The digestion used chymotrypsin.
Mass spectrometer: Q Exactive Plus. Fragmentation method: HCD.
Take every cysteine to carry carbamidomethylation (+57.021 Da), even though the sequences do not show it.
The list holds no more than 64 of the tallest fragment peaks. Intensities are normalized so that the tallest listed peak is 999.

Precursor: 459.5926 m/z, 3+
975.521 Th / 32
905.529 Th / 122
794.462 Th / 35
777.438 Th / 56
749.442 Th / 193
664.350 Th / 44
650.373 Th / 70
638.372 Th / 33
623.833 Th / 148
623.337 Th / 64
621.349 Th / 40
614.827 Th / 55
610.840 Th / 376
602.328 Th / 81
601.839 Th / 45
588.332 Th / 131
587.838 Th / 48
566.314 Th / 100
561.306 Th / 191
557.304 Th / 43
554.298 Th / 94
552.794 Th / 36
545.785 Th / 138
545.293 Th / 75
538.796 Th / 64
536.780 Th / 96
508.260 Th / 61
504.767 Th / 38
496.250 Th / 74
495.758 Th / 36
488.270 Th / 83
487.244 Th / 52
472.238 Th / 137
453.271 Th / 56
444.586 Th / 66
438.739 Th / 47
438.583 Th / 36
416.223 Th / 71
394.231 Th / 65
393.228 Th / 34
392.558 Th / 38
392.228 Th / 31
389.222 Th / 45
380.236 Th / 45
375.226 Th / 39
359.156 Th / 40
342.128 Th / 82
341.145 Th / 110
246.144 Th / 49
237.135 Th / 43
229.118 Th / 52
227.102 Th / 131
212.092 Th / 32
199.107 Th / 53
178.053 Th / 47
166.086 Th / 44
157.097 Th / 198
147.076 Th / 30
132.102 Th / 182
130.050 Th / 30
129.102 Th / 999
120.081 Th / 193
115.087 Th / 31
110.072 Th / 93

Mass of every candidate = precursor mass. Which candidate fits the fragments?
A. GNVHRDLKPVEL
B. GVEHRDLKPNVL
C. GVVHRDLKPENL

Choose C, GVVHRDLKPENL. Per candidate, the matched b and y ions number 2 for A, 4 for B and 14 for C.

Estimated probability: 85%
Alternative assignments: GVVHRDLKPENI, 15%
Ions assigned, assuming the first: 110.072 (Imm-H), 129.102 (a2), 132.102 (y1), 157.097 (b2), 199.107 (PE-CO internal), 227.102 (PE internal), 229.118 (y2-NH3), 237.135 (VH internal), 246.144 (y2), 341.145 (PEN internal), 389.222 (b7^2), 393.228 (b4), 453.271 (b8^2), 472.238 (y4), 508.260 (VHRD internal), 552.794 (y9-NH3^2), 557.304 (b10-H2O^2), 561.306 (y9^2), 566.314 (b10^2), 601.839 (y10-H2O^2), 602.328 (y10-NH3^2), 610.840 (y10^2), 614.827 (b11-NH3^2), 623.337 (b11^2), 664.350 (b6), 749.442 (a7), 777.438 (b7), 905.529 (b8)